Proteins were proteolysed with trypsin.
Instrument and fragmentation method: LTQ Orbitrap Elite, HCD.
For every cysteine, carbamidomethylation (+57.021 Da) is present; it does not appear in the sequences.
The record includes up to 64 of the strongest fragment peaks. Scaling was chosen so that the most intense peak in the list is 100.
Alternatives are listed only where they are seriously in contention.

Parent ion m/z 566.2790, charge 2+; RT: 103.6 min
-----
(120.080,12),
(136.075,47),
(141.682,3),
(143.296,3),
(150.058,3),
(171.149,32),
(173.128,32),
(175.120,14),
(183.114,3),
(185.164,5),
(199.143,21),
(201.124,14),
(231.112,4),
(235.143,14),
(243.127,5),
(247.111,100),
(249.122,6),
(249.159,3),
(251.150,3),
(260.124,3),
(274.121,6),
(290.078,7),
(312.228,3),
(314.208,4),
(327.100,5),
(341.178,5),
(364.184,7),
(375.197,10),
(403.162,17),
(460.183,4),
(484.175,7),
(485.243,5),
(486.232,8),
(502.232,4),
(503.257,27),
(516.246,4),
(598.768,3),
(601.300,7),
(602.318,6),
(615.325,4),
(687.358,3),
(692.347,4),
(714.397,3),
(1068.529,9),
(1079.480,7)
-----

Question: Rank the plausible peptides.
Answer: VVLCELGNPM
Chance of being right: 99%
Other contenders: none found

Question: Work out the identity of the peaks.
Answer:
- 150.058: y1 +M
- 247.111: y2 +P
- 199.143: b2 +VV
- 312.228: b3 +L
- 601.300: b5 +CE
- 171.149: a2
- 403.162: int LCE
- 460.183: int CELG
- 502.232: int VLCE
- 516.246: int LCEL

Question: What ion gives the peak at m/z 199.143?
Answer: Peak at m/z 199.143, assigned b2: the first 2 residues (VV), charge 1+.

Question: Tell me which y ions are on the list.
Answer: y1 and y2.

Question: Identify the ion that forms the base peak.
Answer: The ion observed at m/z 247.111 is y2. It represents the last 2 residues (PM), charge 1+.

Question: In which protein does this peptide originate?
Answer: Integrin alpha-IIb (ITGA2B, P08514), residues 715 to 724.